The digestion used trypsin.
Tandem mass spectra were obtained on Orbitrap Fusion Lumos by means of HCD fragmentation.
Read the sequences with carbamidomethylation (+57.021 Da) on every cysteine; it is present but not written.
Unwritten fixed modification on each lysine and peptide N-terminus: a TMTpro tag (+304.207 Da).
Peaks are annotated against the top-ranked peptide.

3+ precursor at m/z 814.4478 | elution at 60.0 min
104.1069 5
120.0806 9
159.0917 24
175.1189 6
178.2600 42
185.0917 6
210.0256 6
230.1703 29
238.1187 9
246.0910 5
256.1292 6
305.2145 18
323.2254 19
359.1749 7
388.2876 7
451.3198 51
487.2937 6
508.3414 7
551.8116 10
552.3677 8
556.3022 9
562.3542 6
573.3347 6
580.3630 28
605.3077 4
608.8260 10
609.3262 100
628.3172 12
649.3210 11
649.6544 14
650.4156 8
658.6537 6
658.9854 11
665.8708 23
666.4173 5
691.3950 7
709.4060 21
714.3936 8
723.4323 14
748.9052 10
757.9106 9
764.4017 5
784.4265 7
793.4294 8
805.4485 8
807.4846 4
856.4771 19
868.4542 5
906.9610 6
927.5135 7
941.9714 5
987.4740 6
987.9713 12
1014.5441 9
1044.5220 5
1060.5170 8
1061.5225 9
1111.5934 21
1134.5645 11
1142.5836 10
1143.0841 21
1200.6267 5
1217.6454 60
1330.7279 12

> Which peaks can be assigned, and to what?
120.0806 is immonium F, 185.0917 is PS internal, 238.1187 is PSA-H2O internal, 256.1292 is PSA internal, 305.2145 is intact tag, 451.3198 is y1, 487.2937 is b7 2+, 551.8116 is b8 2+, 556.3022 is y7 2+, 562.3542 is y2-H2O, 580.3630 is y2, 609.3262 is b9 2+, 665.8708 is b10 2+, 691.3950 is y3-H2O, 709.4060 is y3, 714.3936 is b11 2+, 748.9052 is b12-H2O 2+, 757.9106 is b12 2+, 793.4294 is b13 2+, 856.4771 is y4, 927.5135 is y5, 1014.5441 is y6, 1111.5934 is y7, 1200.6267 is b9-NH3, 1217.6454 is b9, 1330.7279 is b10

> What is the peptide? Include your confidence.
{"SRGPATVEDLPSAFEEK": 0.99}